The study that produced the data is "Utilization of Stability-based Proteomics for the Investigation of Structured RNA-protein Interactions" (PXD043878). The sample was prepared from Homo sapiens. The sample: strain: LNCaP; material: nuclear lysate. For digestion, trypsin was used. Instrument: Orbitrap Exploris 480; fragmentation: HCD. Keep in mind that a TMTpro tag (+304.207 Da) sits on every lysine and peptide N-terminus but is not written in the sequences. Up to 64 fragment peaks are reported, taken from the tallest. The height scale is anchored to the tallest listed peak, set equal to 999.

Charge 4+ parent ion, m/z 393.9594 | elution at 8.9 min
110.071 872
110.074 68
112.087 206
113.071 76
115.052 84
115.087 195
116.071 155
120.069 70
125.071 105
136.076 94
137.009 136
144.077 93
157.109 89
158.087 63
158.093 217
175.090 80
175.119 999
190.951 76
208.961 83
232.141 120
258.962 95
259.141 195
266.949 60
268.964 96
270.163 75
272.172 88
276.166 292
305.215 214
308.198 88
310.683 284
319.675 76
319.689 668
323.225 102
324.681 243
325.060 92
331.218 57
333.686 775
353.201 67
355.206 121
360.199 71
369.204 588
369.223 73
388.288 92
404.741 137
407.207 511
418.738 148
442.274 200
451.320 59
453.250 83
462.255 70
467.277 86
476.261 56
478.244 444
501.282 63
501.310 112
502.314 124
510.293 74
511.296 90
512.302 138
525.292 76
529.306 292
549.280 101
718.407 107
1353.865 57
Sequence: HSHAVSTAAMTR (confidence 0.99)
Mods: only the fixed ones; Chemical formula: C59[13C]7H110N20[15N]2O20S; Calculated mass: 1571.8163 Da; Error: -5.0 ppm; Explained intensity: 60%; Source protein: Host cell factor 1 (HCFC1, P51610); Species: Homo sapiens; Stretches of unproven order: none
Explained peaks:
110.071 imm. H
112.087 imm. R-NH3
157.109 y1-H2O
158.093 y1-NH3
175.119 y1
259.141 y2-NH3
276.166 y2
305.215 whole tag
324.681 b3-H2O 2+
333.686 b3 2+
360.199 b4-H2O 2+
369.204 b4 2+
407.207 y3
418.738 b5 2+
442.274 b1
453.250 b6-H2O 2+
462.255 b6 2+
478.244 y4
501.310 a2
511.296 b2-H2O
529.306 b2
549.280 y5